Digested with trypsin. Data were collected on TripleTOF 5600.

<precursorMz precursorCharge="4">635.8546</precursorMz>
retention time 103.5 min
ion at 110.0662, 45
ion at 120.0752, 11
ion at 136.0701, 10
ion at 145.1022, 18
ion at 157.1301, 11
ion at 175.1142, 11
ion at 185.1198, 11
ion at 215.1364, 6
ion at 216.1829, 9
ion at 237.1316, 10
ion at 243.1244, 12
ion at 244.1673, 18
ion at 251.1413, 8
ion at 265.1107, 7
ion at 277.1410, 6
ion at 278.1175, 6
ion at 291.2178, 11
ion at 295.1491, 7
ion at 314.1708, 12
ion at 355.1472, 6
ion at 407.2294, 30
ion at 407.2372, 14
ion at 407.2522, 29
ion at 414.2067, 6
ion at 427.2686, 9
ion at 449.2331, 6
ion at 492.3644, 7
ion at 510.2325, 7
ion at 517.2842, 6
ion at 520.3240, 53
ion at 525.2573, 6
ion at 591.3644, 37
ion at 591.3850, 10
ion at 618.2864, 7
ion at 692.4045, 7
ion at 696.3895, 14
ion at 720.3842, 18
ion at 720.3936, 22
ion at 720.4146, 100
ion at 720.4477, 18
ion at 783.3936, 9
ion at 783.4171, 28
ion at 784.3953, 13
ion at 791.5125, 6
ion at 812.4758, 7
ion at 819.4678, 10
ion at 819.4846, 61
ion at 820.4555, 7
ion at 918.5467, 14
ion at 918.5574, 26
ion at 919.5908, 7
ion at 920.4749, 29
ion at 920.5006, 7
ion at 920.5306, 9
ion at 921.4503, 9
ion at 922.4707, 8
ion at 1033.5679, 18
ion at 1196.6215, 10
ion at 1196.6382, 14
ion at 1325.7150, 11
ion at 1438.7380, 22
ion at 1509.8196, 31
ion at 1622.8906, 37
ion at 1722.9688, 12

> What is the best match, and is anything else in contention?
[+144.1021]-VYIAEVVLALEYLHSEGVVHR (confidence 0.99)

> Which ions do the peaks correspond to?
a1 at 216.1829, y2-NH3 at 295.1491, int(IAE) at 314.1708, b2 at 407.2372, y9²⁺ at 517.2842, b3 at 520.3240, b4 at 591.3644, y6 at 696.3895, b5 at 720.4146, y7 at 783.4171, b6 at 819.4678, b7 at 918.5467, y8 at 920.4749, y9 at 1033.5679, y10 at 1196.6215, y12 at 1438.7380, y14 at 1622.8906

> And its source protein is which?
Probable serine/threonine protein kinase IRE3 (IRE3, F4HYG2), residues 930 to 950 (not unique: other genes encoding it, 5).

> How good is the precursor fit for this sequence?
The m/z should be 635.8553 in theory, so the error is -1.1 ppm.

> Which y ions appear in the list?
y6, y7, y8, y9, y10, y12 and y14.